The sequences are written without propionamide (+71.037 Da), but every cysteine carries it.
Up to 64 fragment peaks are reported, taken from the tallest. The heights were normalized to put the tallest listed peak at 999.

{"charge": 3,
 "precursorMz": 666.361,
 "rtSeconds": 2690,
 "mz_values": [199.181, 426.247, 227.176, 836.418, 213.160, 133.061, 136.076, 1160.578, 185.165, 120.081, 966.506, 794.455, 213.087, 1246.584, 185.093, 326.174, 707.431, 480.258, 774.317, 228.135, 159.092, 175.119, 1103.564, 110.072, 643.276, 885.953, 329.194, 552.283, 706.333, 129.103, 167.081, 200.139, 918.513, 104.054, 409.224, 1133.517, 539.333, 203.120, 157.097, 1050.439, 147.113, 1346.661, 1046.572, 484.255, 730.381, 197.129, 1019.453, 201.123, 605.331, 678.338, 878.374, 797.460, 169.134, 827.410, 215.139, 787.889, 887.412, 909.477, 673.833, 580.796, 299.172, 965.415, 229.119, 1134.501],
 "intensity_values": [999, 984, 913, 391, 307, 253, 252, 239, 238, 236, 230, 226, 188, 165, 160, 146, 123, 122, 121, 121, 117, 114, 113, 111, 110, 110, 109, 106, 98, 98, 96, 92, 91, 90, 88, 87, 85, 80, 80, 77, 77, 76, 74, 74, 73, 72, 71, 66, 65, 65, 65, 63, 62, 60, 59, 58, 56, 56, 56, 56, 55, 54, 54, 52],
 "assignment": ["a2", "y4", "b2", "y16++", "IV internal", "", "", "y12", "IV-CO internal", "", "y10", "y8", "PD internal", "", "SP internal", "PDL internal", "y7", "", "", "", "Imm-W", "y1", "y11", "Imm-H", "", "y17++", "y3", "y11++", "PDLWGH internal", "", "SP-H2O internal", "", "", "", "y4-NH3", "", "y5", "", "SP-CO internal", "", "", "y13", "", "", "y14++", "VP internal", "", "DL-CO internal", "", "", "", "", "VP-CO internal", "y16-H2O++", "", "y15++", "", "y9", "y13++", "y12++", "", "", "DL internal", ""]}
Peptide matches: {"LIVPDLWGHGDSPALPPGR": "99%"}
Intensity explained: 71%
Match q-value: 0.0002
Residues the ladder does not order: P13-A14, P17-G18

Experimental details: The protease used was trypsin. Spectra were acquired on Q Exactive.